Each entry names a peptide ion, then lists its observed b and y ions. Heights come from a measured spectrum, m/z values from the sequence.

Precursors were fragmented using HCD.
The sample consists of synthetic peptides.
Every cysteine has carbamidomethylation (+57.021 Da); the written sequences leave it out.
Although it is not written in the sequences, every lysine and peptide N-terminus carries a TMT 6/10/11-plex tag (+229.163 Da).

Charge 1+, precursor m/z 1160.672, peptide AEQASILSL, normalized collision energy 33
301.207[15] = b1
430.250[33] = b2
558.308[49] = b3
629.346[48] = b4
716.378[100] = b5
829.462[69] = b6
942.546[52] = b7
1029.578[17] = b8

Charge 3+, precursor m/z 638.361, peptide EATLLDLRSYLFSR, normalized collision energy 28
175.119[1] = y1
521.296[100] = y8^2+
522.303[11] = y4
644.382[1] = b4
872.493[16] = b6

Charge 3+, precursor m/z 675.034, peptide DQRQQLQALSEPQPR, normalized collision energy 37
175.119[31] = y1
272.172[26] = y2
315.182[13] = b3^2+
345.197[64] = b1
379.211[8] = b4^2+
443.241[13] = b5^2+
473.256[8] = b2
497.283[100] = y4
499.783[5] = b6^2+
563.812[28] = b7^2+
599.331[23] = b8^2+
626.326[8] = y5
629.357[5] = b3
655.873[13] = b9^2+
699.389[10] = b10^2+
713.358[26] = y6
763.910[15] = b11^2+
812.436[3] = b12^2+
826.442[15] = y7
839.953[8] = y14^2+
897.479[15] = y8
1025.537[8] = y9
1138.621[3] = y10

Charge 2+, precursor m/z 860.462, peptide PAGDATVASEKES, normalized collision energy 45
398.260[24] = b2
455.282[15] = b3
570.308[100] = b4
592.350[23] = y3
641.346[34] = b5
721.393[9] = y4
742.393[41] = b6
808.425[19] = y5
841.462[13] = b7
879.462[14] = y6
912.499[13] = b8

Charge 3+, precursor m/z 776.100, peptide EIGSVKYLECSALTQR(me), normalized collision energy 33
189.135[98] = y1
317.193[11] = y2
359.213[80] = b1
418.241[9] = y3
472.297[32] = b2
529.318[13] = b3
531.325[7] = y4
536.842[78] = b6^2+
602.362[14] = y5
616.350[18] = b4
618.374[73] = b7^2+
674.916[90] = b8^2+
689.394[23] = y6
715.419[13] = b5
739.437[100] = b9^2+
806.440[33] = y11^2+
819.452[30] = b10^2+
849.425[50] = y7
855.974[9] = y12^2+
862.968[26] = b11^2+
898.487[59] = b12^2+
899.490[37] = y13^2+
928.001[44] = y14^2+
955.029[45] = b13^2+
978.467[32] = y8
984.543[63] = y15^2+
1005.553[37] = b14^2+
1069.582[18] = b15^2+
1091.551[28] = y9
1254.615[22] = y10

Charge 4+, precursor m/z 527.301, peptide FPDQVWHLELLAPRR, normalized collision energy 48
175.119[52] = y1
214.640[3] = y3^2+
250.159[3] = y4^2+
306.701[2] = y5^2+
331.220[1] = y2
363.243[6] = y6^2+
368.893[1] = y9^3+
377.239[100] = b1
427.764[4] = y7^2+
428.273[9] = y3
474.291[3] = b2
484.306[7] = y8^2+
499.310[6] = y4
552.835[3] = y9^2+
589.318[88] = b3
612.394[4] = y5
717.377[28] = b4
725.478[4] = y6
816.445[7] = b5
854.521[4] = y7
967.605[3] = y8
1002.525[2] = b6

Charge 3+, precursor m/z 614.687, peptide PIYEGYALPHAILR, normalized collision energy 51
175.119[65] = y1
288.203[15] = y2
305.195[24] = y5^2+
327.223[6] = b1
353.722[2] = y6^2+
401.287[16] = y3
440.307[100] = b2
472.324[53] = y4
603.370[51] = b3
609.383[21] = y5
706.436[35] = y6
732.413[45] = b4
789.434[67] = b5
819.520[3] = y7
952.498[12] = b6
1023.535[4] = b7

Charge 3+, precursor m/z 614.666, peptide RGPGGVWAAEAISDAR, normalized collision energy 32
175.119[11] = y1
193.639[1] = b1^2+
222.150[1] = b2^2+
246.156[100] = y2
327.698[4] = b5^2+
361.183[2] = y3
377.232[8] = b6^2+
386.271[2] = b1
448.215[11] = y4
470.272[27] = b7^2+
505.790[38] = b8^2+
541.309[24] = b9^2+
561.299[11] = y5
605.830[45] = b10^2+
632.336[22] = y6
641.349[38] = b11^2+
654.388[2] = b5
697.891[11] = b12^2+
741.407[5] = b13^2+
753.457[11] = b6
761.379[20] = y7
798.920[92] = b14^2+
832.416[27] = y8
834.439[5] = b15^2+
903.453[20] = y9
939.536[5] = b7
1010.573[5] = b8
1081.610[2] = b9
1089.532[6] = y10
1210.653[2] = b10
1281.690[2] = b11

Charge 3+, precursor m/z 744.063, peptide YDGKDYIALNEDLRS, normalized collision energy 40
262.151[5] = y2
375.235[100] = y3
393.234[7] = b1
461.774[3] = b4^2+
490.262[6] = y4
508.260[25] = b2
519.287[58] = b5^2+
565.282[2] = b3
600.819[26] = b6^2+
619.305[2] = y5
657.361[19] = b7^2+
692.879[20] = b8^2+
733.348[3] = y6
749.421[6] = b9^2+
806.443[6] = b10^2+
846.432[3] = y7
861.965[4] = y13^2+
870.964[2] = b11^2+
917.469[6] = y8
919.478[2] = y14^2+
928.478[8] = b12^2+
1030.553[2] = y9
1193.616[7] = y10
1200.630[1] = b6
1308.643[1] = y11

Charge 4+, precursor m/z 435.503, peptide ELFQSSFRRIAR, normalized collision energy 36
175.119[30] = y1
246.156[6] = y2
258.174[2] = y4^2+
302.519[2] = y7^3+
331.530[4] = y8^3+
359.213[88] = b1
374.216[2] = y9^3+
423.239[4] = y10^3+
453.275[3] = y7^2+
460.924[5] = b9^3+
472.297[100] = b2
496.791[10] = y8^2+
522.298[8] = b11^3+
560.820[9] = y9^2+
619.365[31] = b3
634.355[7] = y10^2+
690.897[11] = y11^2+
747.424[4] = b4

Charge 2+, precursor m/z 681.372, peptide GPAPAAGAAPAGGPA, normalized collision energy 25
187.108[62] = y2
244.129[17] = y3
301.151[10] = y4
455.282[4] = b3
469.241[81] = y6
540.278[34] = y7
623.371[5] = b5
751.430[11] = b7
822.467[46] = b8
893.504[100] = b9
990.557[8] = b10
1061.594[15] = b11
1118.616[15] = b12
1175.637[34] = b13

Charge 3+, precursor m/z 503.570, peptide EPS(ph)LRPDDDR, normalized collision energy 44
175.119[100] = y1
290.146[98] = y2
309.130[7] = y5^2+
359.213[58] = b1
405.173[21] = y3
443.723[3] = y7^2+
456.266[6] = b2
520.200[10] = y4
617.253[39] = y5
892.449[2] = b5

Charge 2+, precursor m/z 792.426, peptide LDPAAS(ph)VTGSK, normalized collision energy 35
343.254[16] = b1
376.276[17] = y1
458.281[100] = b2
463.308[6] = y2
520.329[13] = y3
555.334[3] = b3
621.377[15] = y4
626.371[7] = b4
697.408[5] = b5
720.445[7] = y5
1126.571[2] = y9